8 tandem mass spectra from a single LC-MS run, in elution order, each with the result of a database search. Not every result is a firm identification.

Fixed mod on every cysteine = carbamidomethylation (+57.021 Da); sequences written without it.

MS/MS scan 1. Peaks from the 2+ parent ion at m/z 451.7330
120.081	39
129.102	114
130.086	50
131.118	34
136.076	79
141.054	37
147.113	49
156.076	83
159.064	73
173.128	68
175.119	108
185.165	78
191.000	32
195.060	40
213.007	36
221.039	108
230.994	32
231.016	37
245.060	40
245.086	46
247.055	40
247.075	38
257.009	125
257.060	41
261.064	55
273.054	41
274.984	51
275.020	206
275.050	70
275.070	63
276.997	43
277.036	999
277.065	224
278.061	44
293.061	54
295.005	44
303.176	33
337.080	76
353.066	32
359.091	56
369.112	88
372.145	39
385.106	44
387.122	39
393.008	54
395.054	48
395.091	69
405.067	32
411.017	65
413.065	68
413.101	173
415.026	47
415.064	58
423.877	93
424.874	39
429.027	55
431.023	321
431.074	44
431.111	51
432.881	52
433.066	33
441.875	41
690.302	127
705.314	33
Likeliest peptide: VIEEEQR
Match confidence: 90%
Peaks accounted for:
120.081	39	unknown
129.102	114	unknown
130.086	50	unknown
131.118	34	unknown
136.076	79	unknown
141.054	37	unknown
147.113	49	unknown
156.076	83	unknown
159.064	73	unknown
173.128	68	unknown
175.119	108	y1+
185.165	78	a2+
191.000	32	unknown
195.060	40	unknown
213.007	36	unknown
221.039	108	unknown
230.994	32	unknown
231.016	37	unknown
245.060	40	unknown
245.086	46	unknown
247.055	40	unknown
247.075	38	unknown
257.009	125	unknown
257.060	41	unknown
261.064	55	unknown
273.054	41	unknown
274.984	51	unknown
275.020	206	unknown
275.050	70	unknown
275.070	63	unknown
276.997	43	unknown
277.036	999	unknown
277.065	224	unknown
278.061	44	unknown
293.061	54	unknown
295.005	44	unknown
303.176	33	y2+
337.080	76	unknown
353.066	32	unknown
359.091	56	unknown
369.112	88	unknown
372.145	39	unknown
385.106	44	unknown
387.122	39	unknown
393.008	54	unknown
395.054	48	unknown
395.091	69	unknown
405.067	32	unknown
411.017	65	unknown
413.065	68	unknown
413.101	173	unknown
415.026	47	unknown
415.064	58	unknown
423.877	93	unknown
424.874	39	unknown
429.027	55	unknown
431.023	321	unknown
431.074	44	unknown
431.111	51	unknown
432.881	52	unknown
433.066	33	unknown
441.875	41	unknown
690.302	127	y5+
705.314	33	unknown

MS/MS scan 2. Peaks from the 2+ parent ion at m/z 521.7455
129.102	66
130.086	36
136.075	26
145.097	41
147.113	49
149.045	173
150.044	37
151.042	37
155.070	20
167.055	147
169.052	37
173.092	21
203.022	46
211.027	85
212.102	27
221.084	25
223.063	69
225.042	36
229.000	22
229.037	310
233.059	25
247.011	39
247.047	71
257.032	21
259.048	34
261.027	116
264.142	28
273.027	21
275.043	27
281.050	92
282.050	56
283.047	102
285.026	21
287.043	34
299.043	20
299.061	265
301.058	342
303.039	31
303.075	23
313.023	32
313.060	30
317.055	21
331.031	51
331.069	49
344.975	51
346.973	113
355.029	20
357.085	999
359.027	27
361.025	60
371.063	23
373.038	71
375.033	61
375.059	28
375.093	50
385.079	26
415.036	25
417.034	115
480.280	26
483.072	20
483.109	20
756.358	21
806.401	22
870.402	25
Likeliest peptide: ATNM(+15.99)EYAVK
Match confidence: 90%
Peaks accounted for:
129.102	66	y1-H2O+
130.086	36	y1-NH3+
136.075	26	Y immonium
145.097	41	a2+
147.113	49	y1+
149.045	173	unknown
150.044	37	unknown
151.042	37	unknown
155.070	20	unknown
167.055	147	unknown
169.052	37	unknown
173.092	21	b2+
203.022	46	unknown
211.027	85	unknown
212.102	27	unknown
221.084	25	unknown
223.063	69	unknown
225.042	36	unknown
229.000	22	unknown
229.037	310	unknown
233.059	25	unknown
247.011	39	unknown
247.047	71	unknown
257.032	21	unknown
259.048	34	unknown
261.027	116	unknown
264.142	28	unknown
273.027	21	unknown
275.043	27	unknown
281.050	92	unknown
282.050	56	unknown
283.047	102	unknown
285.026	21	unknown
287.043	34	unknown
299.043	20	unknown
299.061	265	unknown
301.058	342	unknown
303.039	31	unknown
303.075	23	unknown
313.023	32	unknown
313.060	30	unknown
317.055	21	unknown
331.031	51	unknown
331.069	49	unknown
344.975	51	unknown
346.973	113	unknown
355.029	20	unknown
357.085	999	unknown
359.027	27	unknown
361.025	60	unknown
371.063	23	unknown
373.038	71	unknown
375.033	61	unknown
375.059	28	unknown
375.093	50	unknown
385.079	26	unknown
415.036	25	unknown
417.034	115	unknown
480.280	26	y4+
483.072	20	unknown
483.109	20	unknown
756.358	21	y6+
806.401	22	y7-CH4SO+
870.402	25	y7+

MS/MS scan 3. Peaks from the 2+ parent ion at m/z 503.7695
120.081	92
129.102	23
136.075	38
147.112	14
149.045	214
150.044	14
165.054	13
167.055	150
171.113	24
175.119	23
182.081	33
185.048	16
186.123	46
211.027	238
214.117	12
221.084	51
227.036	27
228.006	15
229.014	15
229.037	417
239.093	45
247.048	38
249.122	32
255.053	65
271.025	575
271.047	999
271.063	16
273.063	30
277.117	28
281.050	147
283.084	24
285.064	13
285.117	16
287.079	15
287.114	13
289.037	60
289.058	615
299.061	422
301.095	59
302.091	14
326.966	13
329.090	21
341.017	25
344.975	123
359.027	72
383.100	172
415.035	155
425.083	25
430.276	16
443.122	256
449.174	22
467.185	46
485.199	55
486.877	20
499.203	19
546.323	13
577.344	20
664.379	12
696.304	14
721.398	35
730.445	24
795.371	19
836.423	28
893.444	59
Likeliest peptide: LGDGSFGVVR
Match confidence: 90%
Peaks accounted for:
120.081	92	F immonium
129.102	23	unknown
136.075	38	unknown
147.112	14	unknown
149.045	214	unknown
150.044	14	unknown
165.054	13	unknown
167.055	150	unknown
171.113	24	b2+
175.119	23	y1+
182.081	33	unknown
185.048	16	unknown
186.123	46	unknown
211.027	238	unknown
214.117	12	unknown
221.084	51	unknown
227.036	27	unknown
228.006	15	unknown
229.014	15	unknown
229.037	417	unknown
239.093	45	unknown
247.048	38	unknown
249.122	32	unknown
255.053	65	unknown
271.025	575	unknown
271.047	999	unknown
271.063	16	unknown
273.063	30	unknown
277.117	28	unknown
281.050	147	unknown
283.084	24	unknown
285.064	13	unknown
285.117	16	unknown
287.079	15	unknown
287.114	13	unknown
289.037	60	unknown
289.058	615	unknown
299.061	422	unknown
301.095	59	unknown
302.091	14	unknown
326.966	13	unknown
329.090	21	unknown
341.017	25	unknown
344.975	123	unknown
359.027	72	unknown
383.100	172	unknown
415.035	155	unknown
425.083	25	unknown
430.276	16	y4+
443.122	256	unknown
449.174	22	unknown
467.185	46	unknown
485.199	55	unknown
486.877	20	unknown
499.203	19	unknown
546.323	13	unknown
577.344	20	y5+
664.379	12	y6+
696.304	14	unknown
721.398	35	y7+
730.445	24	unknown
795.371	19	unknown
836.423	28	y8+
893.444	59	y9+

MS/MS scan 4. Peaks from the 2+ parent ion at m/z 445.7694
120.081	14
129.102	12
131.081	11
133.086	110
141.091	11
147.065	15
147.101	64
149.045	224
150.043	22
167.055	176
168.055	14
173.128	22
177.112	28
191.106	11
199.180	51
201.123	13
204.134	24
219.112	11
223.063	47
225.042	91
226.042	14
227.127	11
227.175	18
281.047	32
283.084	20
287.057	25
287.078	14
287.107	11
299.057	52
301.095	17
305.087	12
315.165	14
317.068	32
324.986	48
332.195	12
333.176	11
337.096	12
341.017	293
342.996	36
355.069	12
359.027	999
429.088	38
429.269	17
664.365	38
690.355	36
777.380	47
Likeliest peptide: LLAFLEGK
Match confidence: 90%
Peaks accounted for:
120.081	14	F immonium
129.102	12	y1-H2O+
131.081	11	unknown
133.086	110	unknown
141.091	11	unknown
147.065	15	unknown
147.101	64	unknown
149.045	224	unknown
150.043	22	unknown
167.055	176	unknown
168.055	14	unknown
173.128	22	unknown
177.112	28	unknown
191.106	11	unknown
199.180	51	a2+
201.123	13	unknown
204.134	24	y2+
219.112	11	unknown
223.063	47	unknown
225.042	91	unknown
226.042	14	unknown
227.127	11	unknown
227.175	18	b2+
281.047	32	unknown
283.084	20	unknown
287.057	25	unknown
287.078	14	unknown
287.107	11	unknown
299.057	52	unknown
301.095	17	unknown
305.087	12	unknown
315.165	14	y3-H2O+
317.068	32	unknown
324.986	48	unknown
332.195	12	unknown
333.176	11	y3+
337.096	12	unknown
341.017	293	unknown
342.996	36	unknown
355.069	12	unknown
359.027	999	unknown
429.088	38	unknown
429.269	17	unknown
664.365	38	y6+
690.355	36	unknown
777.380	47	unknown

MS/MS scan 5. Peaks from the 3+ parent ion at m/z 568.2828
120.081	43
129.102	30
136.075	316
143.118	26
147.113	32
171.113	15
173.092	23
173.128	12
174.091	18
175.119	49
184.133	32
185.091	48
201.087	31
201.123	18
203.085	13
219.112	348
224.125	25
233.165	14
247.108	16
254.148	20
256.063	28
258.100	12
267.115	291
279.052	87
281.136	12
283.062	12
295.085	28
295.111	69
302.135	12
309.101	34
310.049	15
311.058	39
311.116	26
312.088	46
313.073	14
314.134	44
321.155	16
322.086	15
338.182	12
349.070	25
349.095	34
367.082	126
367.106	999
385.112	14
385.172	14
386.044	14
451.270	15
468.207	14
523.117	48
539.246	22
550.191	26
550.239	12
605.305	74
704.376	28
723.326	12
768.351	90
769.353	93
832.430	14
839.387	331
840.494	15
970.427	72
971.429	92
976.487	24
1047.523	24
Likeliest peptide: (+42.01)-AAEATAVAGSGAVGGCLAK
Match confidence: 90%
Peaks accounted for:
120.081	43	unknown
129.102	30	y1-H2O+
136.075	316	unknown
143.118	26	unknown
147.113	32	y1+
171.113	15	unknown
173.092	23	unknown
173.128	12	unknown
174.091	18	unknown
175.119	49	unknown
184.133	32	unknown
185.091	48	b2+
201.087	31	unknown
201.123	18	y2-NH3+
203.085	13	unknown
219.112	348	unknown
224.125	25	unknown
233.165	14	unknown
247.108	16	unknown
254.148	20	unknown
256.063	28	unknown
258.100	12	unknown
267.115	291	unknown
279.052	87	unknown
281.136	12	unknown
283.062	12	unknown
295.085	28	unknown
295.111	69	unknown
302.135	12	unknown
309.101	34	unknown
310.049	15	unknown
311.058	39	unknown
311.116	26	unknown
312.088	46	unknown
313.073	14	unknown
314.134	44	b3+
321.155	16	unknown
322.086	15	unknown
338.182	12	unknown
349.070	25	unknown
349.095	34	unknown
367.082	126	unknown
367.106	999	unknown
385.112	14	unknown
385.172	14	b4+
386.044	14	unknown
451.270	15	unknown
468.207	14	b5-H2O+
523.117	48	unknown
539.246	22	b6-H2O+
550.191	26	unknown
550.239	12	unknown
605.305	74	y6+
704.376	28	y7+
723.326	12	unknown
768.351	90	unknown
769.353	93	unknown
832.430	14	y9+
839.387	331	unknown
840.494	15	unknown
970.427	72	unknown
971.429	92	unknown
976.487	24	y11+
1047.523	24	y12+

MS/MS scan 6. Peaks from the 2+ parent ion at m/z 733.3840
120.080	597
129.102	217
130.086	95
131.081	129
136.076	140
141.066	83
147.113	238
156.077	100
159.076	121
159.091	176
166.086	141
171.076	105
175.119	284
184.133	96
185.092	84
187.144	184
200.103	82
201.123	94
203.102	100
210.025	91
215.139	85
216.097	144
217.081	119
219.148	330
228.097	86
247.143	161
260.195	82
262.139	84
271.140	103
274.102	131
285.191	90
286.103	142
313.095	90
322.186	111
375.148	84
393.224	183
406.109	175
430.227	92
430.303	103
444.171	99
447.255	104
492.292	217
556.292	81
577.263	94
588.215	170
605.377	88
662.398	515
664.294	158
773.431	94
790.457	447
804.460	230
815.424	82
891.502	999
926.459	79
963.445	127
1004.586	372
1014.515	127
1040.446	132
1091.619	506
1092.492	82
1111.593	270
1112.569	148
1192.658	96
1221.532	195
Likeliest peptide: ASDTSLTQGIVAFR
Match confidence: 99%
Peaks accounted for:
120.080	597	F immonium
129.102	217	unknown
130.086	95	unknown
131.081	129	a2+
136.076	140	unknown
141.066	83	b2-H2O+
147.113	238	unknown
156.077	100	unknown
159.076	121	b2+
159.091	176	unknown
166.086	141	unknown
171.076	105	unknown
175.119	284	y1+
184.133	96	unknown
185.092	84	unknown
187.144	184	int(LT-CO)
200.103	82	unknown
201.123	94	int(SL)
203.102	100	unknown
210.025	91	unknown
215.139	85	int(LT)
216.097	144	unknown
217.081	119	int(DT)
219.148	330	unknown
228.097	86	unknown
247.143	161	unknown
260.195	82	unknown
262.139	84	unknown
271.140	103	unknown
274.102	131	b3+
285.191	90	unknown
286.103	142	unknown
313.095	90	unknown
322.186	111	y2+
375.148	84	b4+
393.224	183	y3+
406.109	175	unknown
430.227	92	int(SLTQ)
430.303	103	unknown
444.171	99	b5-H2O+
447.255	104	unknown
492.292	217	y4+
556.292	81	unknown
577.263	94	unknown
588.215	170	unknown
605.377	88	y5+
662.398	515	y6+
664.294	158	unknown
773.431	94	y7-NH3+
790.457	447	y7+
804.460	230	unknown
815.424	82	unknown
891.502	999	y8+
926.459	79	unknown
963.445	127	unknown
1004.586	372	y9+
1014.515	127	unknown
1040.446	132	unknown
1091.619	506	y10+
1092.492	82	unknown
1111.593	270	unknown
1112.569	148	unknown
1192.658	96	y11+
1221.532	195	unknown
Likely co-fragmented peptide: VFEEDALSWEDK, 2+, precursor 734.34. Ions: y1+ 147.113, b2+ 247.143, y2+ 262.139, y4+ 577.263, y5+ 664.294, y8+ 963.445, y10+ 1221.532

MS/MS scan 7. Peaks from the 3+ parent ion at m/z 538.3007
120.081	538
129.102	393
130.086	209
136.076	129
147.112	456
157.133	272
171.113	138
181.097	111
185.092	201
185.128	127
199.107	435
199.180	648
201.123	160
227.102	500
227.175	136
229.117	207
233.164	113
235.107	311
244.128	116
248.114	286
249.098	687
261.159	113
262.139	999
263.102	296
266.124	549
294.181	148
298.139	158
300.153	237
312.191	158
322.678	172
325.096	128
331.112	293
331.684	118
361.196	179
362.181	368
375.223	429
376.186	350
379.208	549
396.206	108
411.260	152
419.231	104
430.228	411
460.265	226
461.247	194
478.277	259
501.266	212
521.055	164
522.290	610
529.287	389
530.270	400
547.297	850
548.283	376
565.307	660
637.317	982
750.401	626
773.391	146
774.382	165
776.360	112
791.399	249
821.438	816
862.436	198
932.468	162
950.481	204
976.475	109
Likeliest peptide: LIPTLVSIM(+15.99)QAPADK
Match confidence: 99%
Peaks accounted for:
120.081	538	unknown
129.102	393	y1-H2O+
130.086	209	y1-NH3+
136.076	129	unknown
147.112	456	y1+
157.133	272	unknown
171.113	138	unknown
181.097	111	unknown
185.092	201	unknown
185.128	127	unknown
199.107	435	unknown
199.180	648	a2+
201.123	160	unknown
227.102	500	unknown
227.175	136	b2+
229.117	207	unknown
233.164	113	unknown
235.107	311	unknown
244.128	116	y2-H2O+
248.114	286	unknown
249.098	687	unknown
261.159	113	unknown
262.139	999	y2+
263.102	296	unknown
266.124	549	unknown
294.181	148	unknown
298.139	158	unknown
300.153	237	unknown
312.191	158	unknown
322.678	172	unknown
325.096	128	unknown
331.112	293	unknown
331.684	118	unknown
361.196	179	unknown
362.181	368	unknown
375.223	429	unknown
376.186	350	unknown
379.208	549	unknown
396.206	108	unknown
411.260	152	unknown
419.231	104	unknown
430.228	411	y4+
460.265	226	unknown
461.247	194	unknown
478.277	259	unknown
501.266	212	y5+
521.055	164	unknown
522.290	610	unknown
529.287	389	unknown
530.270	400	unknown
547.297	850	unknown
548.283	376	unknown
565.307	660	unknown
637.317	982	unknown
750.401	626	unknown
773.391	146	unknown
774.382	165	unknown
776.360	112	y7+
791.399	249	unknown
821.438	816	unknown
862.436	198	unknown
932.468	162	unknown
950.481	204	unknown
976.475	109	y9+

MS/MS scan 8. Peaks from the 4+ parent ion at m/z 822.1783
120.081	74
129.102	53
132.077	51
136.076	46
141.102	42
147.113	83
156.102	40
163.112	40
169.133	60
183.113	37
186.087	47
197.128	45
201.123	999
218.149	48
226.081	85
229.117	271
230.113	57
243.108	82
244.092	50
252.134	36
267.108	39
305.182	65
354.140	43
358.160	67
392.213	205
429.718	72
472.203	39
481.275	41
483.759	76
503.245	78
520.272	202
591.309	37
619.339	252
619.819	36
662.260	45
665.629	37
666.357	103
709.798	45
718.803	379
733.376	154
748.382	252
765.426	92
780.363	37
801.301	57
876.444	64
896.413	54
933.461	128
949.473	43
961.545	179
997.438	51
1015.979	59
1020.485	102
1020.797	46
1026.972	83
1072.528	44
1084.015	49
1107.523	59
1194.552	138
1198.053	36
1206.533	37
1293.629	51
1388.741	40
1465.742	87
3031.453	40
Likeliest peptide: RPIHLSFDVDGLDPSFTPATGTPVVGGLTYR
Match confidence: 60%
Also possible: other (40%)
Peaks accounted for:
120.081	74	F immonium
129.102	53	unknown
132.077	51	unknown
136.076	46	Y immonium
141.102	42	unknown
147.113	83	unknown
156.102	40	unknown
163.112	40	unknown
169.133	60	unknown
183.113	37	unknown
186.087	47	unknown
197.128	45	unknown
201.123	999	unknown
218.149	48	unknown
226.081	85	unknown
229.117	271	unknown
230.113	57	unknown
243.108	82	unknown
244.092	50	unknown
252.134	36	unknown
267.108	39	unknown
305.182	65	unknown
354.140	43	unknown
358.160	67	unknown
392.213	205	unknown
429.718	72	unknown
472.203	39	unknown
481.275	41	y9++
483.759	76	b8++
503.245	78	unknown
520.272	202	unknown
591.309	37	unknown
619.339	252	unknown
619.819	36	unknown
662.260	45	unknown
665.629	37	unknown
666.357	103	y6+
709.798	45	unknown
718.803	379	unknown
733.376	154	b13++
748.382	252	unknown
765.426	92	y7+
780.363	37	unknown
801.301	57	unknown
876.444	64	unknown
896.413	54	unknown
933.461	128	unknown
949.473	43	b17++
961.545	179	y9+
997.438	51	unknown
1015.979	59	unknown
1020.485	102	unknown
1020.797	46	unknown
1026.972	83	unknown
1072.528	44	unknown
1084.015	49	unknown
1107.523	59	unknown
1194.552	138	unknown
1198.053	36	unknown
1206.533	37	unknown
1293.629	51	unknown
1388.741	40	y14+
1465.742	87	b13+
3031.453	40	unknown

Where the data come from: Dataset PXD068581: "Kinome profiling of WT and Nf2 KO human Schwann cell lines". Taxonomy: Homo sapiens. Experimental condition: strain: hTERT ipn02.3 2lambda Schwann cell line; material: cultured Schwann cells; genotype: NF2 knockout; clone: NF2 knockout clone 3; medium: DMEM with 10% fetal bovine serum; extract: multiplexed kinase inhibitor bead (MIB) enrichment. Proteins were cut into peptides with trypsin. Fragmentation was carried out by HCD, with Q Exactive HF as the instrument.